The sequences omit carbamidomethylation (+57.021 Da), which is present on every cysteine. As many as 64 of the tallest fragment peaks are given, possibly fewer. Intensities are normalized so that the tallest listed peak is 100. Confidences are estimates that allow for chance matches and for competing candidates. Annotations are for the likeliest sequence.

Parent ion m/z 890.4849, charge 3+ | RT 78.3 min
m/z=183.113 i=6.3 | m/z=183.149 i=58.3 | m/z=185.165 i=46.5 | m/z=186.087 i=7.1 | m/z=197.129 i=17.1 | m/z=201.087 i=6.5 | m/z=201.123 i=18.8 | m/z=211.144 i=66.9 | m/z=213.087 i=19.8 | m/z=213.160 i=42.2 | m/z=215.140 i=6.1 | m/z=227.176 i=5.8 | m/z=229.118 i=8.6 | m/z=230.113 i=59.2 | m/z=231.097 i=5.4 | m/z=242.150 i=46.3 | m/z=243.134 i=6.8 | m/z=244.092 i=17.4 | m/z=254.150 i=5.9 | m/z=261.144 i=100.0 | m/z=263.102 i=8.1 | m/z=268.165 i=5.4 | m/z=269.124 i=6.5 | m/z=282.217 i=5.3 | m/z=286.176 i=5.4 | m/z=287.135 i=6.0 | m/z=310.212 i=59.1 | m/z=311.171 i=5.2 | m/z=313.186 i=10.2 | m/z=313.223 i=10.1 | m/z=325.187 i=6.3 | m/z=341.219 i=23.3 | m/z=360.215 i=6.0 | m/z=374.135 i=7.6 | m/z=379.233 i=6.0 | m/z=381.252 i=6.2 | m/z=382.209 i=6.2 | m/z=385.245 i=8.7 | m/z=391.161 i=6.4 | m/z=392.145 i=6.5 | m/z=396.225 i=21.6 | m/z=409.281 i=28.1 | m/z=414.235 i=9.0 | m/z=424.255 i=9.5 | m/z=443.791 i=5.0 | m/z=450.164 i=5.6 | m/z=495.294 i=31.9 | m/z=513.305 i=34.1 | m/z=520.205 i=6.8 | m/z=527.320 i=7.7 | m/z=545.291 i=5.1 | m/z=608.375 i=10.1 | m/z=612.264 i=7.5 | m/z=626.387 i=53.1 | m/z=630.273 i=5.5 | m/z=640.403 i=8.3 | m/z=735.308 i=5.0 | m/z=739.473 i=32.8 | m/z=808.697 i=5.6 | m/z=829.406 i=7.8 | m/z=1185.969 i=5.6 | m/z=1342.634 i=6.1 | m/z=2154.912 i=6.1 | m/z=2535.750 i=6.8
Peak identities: 261.14 is y2; 310.21 is PLV internal; 626.39 is b7; 242.15 is b3; 513.31 is b6; 739.47 is b8; 495.29 is b6-H2O; 409.28 is PLVV internal; 341.22 is b4; 608.38 is b7-H2O; 313.22 is a4; 424.26 is b5-H2O; 385.25 is IVTA internal; 374.14 is EFD-H2O internal; 520.21 is EFDQ internal; 243.13 is y2-H2O; 392.15 is EFD internal; 269.12 is GQT-H2O internal; 391.16 is FDQ internal; 287.14 is GQT internal; 360.22 is y3; 268.17 is TAI-H2O internal; 286.18 is TAI internal
Match: AGIVTAILLEDGQTVEFDQPLVVIE
Confidence in the match: very likely
PTMs: none
Theoretical neutral mass: 2668.4211 Da
Precursor error: +4.4 ppm
Bonds covered: 7 of 24
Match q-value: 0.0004
Source protein: Biotin carboxyl carrier protein of acetyl-CoA carboxylase (DYL72_06290, A0A1Q1HF11)
Position in protein: 127-151
Species: Vibrio anguillarum
Order taken from the database: A1-I3, T5-A6, L9-V22, I24-E25

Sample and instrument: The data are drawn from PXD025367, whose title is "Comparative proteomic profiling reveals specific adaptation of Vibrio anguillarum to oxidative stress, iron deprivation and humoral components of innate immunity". The sample comes from Vibrio anguillarum. enzyme=trypsin. Instrument: Q Exactive (fragmentation by HCD).